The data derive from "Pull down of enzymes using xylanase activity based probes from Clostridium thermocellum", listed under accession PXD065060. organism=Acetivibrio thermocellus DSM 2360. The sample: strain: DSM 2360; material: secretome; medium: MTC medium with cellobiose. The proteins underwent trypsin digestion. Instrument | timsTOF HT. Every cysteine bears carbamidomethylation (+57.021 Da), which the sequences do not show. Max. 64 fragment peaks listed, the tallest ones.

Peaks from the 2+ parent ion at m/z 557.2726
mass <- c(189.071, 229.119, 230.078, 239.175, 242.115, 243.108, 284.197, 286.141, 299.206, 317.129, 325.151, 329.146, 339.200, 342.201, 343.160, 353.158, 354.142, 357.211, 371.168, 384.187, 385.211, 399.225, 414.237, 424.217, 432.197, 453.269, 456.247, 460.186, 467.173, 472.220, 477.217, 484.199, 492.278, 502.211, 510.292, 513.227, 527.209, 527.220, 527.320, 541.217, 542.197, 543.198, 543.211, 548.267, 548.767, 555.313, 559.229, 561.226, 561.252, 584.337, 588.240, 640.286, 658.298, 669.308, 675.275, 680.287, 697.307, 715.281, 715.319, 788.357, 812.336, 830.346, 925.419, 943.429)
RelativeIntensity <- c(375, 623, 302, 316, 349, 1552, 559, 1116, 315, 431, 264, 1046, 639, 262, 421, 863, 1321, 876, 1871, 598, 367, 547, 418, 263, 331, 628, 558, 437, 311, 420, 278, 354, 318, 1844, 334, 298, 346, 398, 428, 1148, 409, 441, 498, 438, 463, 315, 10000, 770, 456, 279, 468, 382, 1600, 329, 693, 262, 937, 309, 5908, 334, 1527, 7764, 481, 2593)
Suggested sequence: GLLDGVGMQSH - 99%
PTMs: none
Elemental formula: C46H76N14O16S
Calculated mass: 1112.5284 Da
Mass error: +2.0 ppm
Bond coverage: 8 of 10
From protein: Beta-xylanase (Cthe_0912, A3DDW7)
Species: Acetivibrio thermocellus
Observed mass: 1112.531 Da
Cleavage: one end was not made by the enzyme
Order not shown by the fragments: G1-L2, S10-H11
Assigned peaks: 189.071 internal GM, 229.119 internal LD, 243.108 y(2), 284.197 b(3), 286.141 internal LDG, 317.129 internal GMQ, 329.146 internal DGVG, 342.201 internal LLD, 353.158 y(3)-H2O, 354.142 y(3)-NH3, 371.168 y(3), 385.211 internal LDGV, 399.225 b(4), 456.247 b(5), 472.220 y(9)^2+, 484.199 y(4)-H2O, 502.211 y(4), 527.320 a(6), 541.217 y(5)-H2O, 542.197 y(5)-NH3, 548.267 prec-H2O^2+, 548.767 prec-H2O^2+ isotope, 555.313 b(6), 559.229 y(5), 640.286 y(6)-H2O, 658.298 y(6), 697.307 y(7)-H2O, 715.319 y(7), 812.336 y(8)-H2O, 830.346 y(8), 925.419 y(9)-H2O, 943.429 y(9)